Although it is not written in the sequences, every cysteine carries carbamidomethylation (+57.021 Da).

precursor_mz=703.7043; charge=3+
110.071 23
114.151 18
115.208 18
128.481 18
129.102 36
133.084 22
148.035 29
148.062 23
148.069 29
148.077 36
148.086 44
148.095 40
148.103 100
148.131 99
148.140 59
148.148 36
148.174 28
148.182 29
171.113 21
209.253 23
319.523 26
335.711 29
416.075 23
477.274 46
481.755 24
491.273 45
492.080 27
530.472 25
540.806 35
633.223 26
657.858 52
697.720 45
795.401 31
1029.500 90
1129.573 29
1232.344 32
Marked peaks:
H immonium 110.071
b8++ 491.273
b9++ 540.806
b11++ 657.858
y7 795.401
y9 1029.500
ID: KRHEVPPHVYAVTEGAYR
Probability correct: 0.60
Alternative assignments: another sequence or form, 0.40

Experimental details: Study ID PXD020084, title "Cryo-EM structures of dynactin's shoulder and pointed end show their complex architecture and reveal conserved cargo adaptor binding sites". The material is from Homo sapiens. Protease for the digest: trypsin. The instrument in this experiment was Orbitrap Fusion Lumos.